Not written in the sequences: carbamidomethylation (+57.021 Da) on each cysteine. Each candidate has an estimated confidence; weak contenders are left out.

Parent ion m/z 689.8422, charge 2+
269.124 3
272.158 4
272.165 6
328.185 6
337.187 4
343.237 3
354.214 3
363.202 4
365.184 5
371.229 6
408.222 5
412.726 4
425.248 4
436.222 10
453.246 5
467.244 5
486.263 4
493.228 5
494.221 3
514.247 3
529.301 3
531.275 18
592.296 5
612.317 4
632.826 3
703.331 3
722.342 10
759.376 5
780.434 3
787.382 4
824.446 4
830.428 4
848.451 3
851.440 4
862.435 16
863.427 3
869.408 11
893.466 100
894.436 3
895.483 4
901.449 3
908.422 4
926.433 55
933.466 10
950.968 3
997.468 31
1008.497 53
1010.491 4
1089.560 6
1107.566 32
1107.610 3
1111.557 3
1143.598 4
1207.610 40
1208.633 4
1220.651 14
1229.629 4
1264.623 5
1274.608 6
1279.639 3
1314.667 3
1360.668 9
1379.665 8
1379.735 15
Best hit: NGPLAGFEVEAM[Oxidation]K, 99%
Modifications: oxidation on M12
Monoisotopic mass: 1377.6599 Da
Mass error: +7.2 ppm
Explained intensity: 36%
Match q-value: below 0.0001
From protein: Elongation factor G (fusA, A0A3M7LG00)
Residues: 564-576
Organism: Chryseobacterium nematophagum
Precursor neutral mass: 1377.670 Da
Residues the ladder does not order: E8-V9, A11-K13
Identified fragments:
mz,ion
269.124,b3
365.184,y3
425.248,a5
436.222,b5-NH3
453.246,b5
494.221,y4
529.301,y5-CH4SO
632.826,y12^2
722.342,y6
862.435,y8-CH4SO
869.408,y7
908.422,y8-H2O
926.433,y8
933.466,y9-CH4SO
997.468,y9
1143.598,y11-CH4SO
1207.610,y11
1264.623,y12

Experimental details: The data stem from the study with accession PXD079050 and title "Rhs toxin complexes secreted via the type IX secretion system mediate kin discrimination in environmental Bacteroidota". Biological source: Chryseobacterium nematophagum. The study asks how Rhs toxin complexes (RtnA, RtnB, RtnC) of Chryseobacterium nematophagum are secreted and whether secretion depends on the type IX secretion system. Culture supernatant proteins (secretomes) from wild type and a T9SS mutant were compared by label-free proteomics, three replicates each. Sample details: material: culture supernatant (secreted proteins); time: overnight culture; extract: TCA precipitation. The digestion used trypsin. Mass spectrometer: timsTOF HT.